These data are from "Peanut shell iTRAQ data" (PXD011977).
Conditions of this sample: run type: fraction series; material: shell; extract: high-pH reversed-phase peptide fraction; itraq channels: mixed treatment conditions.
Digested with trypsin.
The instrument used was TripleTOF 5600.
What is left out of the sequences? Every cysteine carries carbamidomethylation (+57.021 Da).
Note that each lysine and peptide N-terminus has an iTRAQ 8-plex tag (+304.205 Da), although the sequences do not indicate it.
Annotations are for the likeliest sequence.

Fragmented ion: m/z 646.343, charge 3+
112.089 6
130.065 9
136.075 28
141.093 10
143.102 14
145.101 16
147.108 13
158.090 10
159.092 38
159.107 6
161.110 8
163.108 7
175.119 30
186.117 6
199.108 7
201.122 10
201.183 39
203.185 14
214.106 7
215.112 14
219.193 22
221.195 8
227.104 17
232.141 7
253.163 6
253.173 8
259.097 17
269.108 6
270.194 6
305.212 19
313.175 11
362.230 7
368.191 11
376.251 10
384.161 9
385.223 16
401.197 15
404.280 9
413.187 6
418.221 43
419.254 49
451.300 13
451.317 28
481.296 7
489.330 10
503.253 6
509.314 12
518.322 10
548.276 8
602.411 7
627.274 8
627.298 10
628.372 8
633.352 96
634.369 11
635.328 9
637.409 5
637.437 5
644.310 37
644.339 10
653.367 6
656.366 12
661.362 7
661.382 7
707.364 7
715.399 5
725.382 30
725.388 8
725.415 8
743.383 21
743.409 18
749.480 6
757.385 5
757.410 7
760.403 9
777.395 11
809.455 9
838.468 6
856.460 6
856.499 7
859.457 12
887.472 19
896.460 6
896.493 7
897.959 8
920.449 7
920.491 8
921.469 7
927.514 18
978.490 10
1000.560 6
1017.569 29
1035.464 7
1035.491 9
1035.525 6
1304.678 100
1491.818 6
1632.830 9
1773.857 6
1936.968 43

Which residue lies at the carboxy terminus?
Arginine, written R.

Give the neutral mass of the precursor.
1936.007 Da; that is (m/z − 1.00728) times 3.

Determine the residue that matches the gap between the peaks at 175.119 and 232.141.
The gap equals 57.022 and corresponds to glycine (G), which has a residue mass of 57.021.

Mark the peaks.
immonium Y	136.075
y_1-NH3	158.090
immonium W	159.092
y_1	175.119
y_2-NH3	215.112
y_2	232.141
cleaved tag	305.212
internal DLR	385.223
y_3-NH3	401.197
y_3	418.221
b_1	419.254
internal YLPE	503.253
b_2	518.322
y_5-NH3	627.298
b_3	633.352
y_5	644.310
y_10-NH3++	644.339
y_6	757.410
b_10++	760.403
y_7	920.449
b_6	1017.569
y_8	1035.491
y_10	1304.678

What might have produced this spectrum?
NVDLRDYLPEWGR (prob. 99%)

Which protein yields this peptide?
Alpha-methyl-mannoside-specific lectin (Q70DJ5), residues 228 to 240 (not unique: other genes encoding it, 3).